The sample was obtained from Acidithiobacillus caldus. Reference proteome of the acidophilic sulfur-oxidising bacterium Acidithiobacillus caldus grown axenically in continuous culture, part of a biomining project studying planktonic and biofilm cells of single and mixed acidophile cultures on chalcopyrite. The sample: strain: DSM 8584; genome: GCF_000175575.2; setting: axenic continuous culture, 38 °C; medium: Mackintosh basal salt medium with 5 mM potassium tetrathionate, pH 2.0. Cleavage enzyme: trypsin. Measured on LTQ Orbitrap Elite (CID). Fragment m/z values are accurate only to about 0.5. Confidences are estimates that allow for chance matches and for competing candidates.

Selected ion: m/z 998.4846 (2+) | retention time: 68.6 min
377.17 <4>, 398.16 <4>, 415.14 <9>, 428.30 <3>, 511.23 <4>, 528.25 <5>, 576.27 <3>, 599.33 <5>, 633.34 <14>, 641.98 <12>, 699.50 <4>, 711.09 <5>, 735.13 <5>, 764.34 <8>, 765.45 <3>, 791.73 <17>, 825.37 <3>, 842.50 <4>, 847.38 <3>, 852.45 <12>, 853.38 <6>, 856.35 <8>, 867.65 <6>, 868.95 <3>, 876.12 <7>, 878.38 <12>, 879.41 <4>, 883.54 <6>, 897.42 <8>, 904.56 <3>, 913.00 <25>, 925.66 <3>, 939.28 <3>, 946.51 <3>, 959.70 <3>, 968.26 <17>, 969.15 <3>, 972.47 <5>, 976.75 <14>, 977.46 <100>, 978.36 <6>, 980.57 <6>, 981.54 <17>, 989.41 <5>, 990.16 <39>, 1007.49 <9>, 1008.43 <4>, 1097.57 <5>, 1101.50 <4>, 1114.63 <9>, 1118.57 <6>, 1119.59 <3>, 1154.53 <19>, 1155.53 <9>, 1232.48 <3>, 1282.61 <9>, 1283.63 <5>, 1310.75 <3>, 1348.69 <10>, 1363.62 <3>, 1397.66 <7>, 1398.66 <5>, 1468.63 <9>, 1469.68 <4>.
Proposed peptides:
- (carb)-EIELADKFENMGAQMVK (prob. 0.85)
Modified residues: carbamylation on the N-terminus; Molecular formula: C85H138N22O29S2; Theoretical neutral mass: 1994.9441 Da; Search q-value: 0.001; Protein match: Chaperonin GroEL (groEL, A0A1E7YW66); Position in protein: 59-75; Organism: Acidithiobacillus caldus; Order taken from the database: E1-E3, A13-Q14, M15-K17
Assigned peaks:
377.17 → y3
398.16 → b3-NH3
415.14 → b3
511.23 → b4-NH3
528.25 → b4
576.27 → y5
599.33 → b5
633.34 → y6
641.98 → y11++
699.50 → y12++
764.34 → y7
765.45 → y7 isotope
791.73 → y14++
825.37 → b7-NH3
842.50 → b7
878.38 → y8
879.41 → y8 isotope
972.47 → b8-NH3
1007.49 → y9
1008.43 → y9 isotope
1101.50 → b9-NH3
1118.57 → b9
1119.59 → b9 isotope
1154.53 → y10
1155.53 → y10 isotope
1232.48 → b10
1282.61 → y11
1283.63 → y11 isotope
1363.62 → b11
1397.66 → y12
1398.66 → y12 isotope
1468.63 → y13
1469.68 → y13 isotope